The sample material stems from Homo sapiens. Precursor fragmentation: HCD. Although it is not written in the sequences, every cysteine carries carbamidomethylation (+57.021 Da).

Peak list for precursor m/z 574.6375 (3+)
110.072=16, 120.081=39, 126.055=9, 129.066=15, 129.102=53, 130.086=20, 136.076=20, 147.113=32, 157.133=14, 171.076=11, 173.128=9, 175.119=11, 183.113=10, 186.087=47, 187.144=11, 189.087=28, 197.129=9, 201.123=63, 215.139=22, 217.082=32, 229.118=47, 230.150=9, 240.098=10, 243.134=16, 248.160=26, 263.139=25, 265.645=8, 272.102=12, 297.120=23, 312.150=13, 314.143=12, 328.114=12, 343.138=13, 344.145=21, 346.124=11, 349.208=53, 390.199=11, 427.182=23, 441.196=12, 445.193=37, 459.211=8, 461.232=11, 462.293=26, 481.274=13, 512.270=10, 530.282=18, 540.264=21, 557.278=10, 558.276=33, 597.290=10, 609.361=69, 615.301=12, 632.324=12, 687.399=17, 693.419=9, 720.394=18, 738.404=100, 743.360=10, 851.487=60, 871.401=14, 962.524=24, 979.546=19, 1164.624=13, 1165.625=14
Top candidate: VEDTIGQQLEFLTTK
Posterior probability: 0.99
Runners-up: none
Modifications: none | Chemical formula: C76H124N18O27 | Calculated mass: 1720.8883 Da | Matched intensity: 77% | Protein's organism: Homo sapiens | Precursor neutral mass: 1720.891 Da | Order not fixed by the main ion series: V1-E2
Peaks accounted for: 147.113 [y1], 248.160 [y2], 349.208 [y3], 462.293 [y4], 609.361 [y5], 738.404 [y6], 851.487 [y7], 979.546 [y8], 1164.624 [y10], 229.118 [b2], 344.145 [b3], 445.193 [b4], 558.276 [b5], 615.301 [b6], 743.360 [b7], 129.102 [y1-H2O], 130.086 [y1-NH3], 230.150 [y2-H2O], 720.394 [y6-H2O], 962.524 [y8-NH3], 481.274 [y8-H2O²⁺], 427.182 [b4-H2O], 540.264 [b5-H2O], 597.290 [b6-H2O], 201.123 [a2], 530.282 [a5], 186.087 [int GQ], 187.144 [int TI-CO], 189.087 [int DT-CO], 197.129 [int TI-H2O], 215.139 [int TI], 217.082 [int DT], 243.134 [int LE], 314.143 [int GQQ], 328.114 [int EDT-H2O], 346.124 [int EDT], 459.211 [int EDTI], 120.081 [Imm-F], 1165.625 [y10 iso1]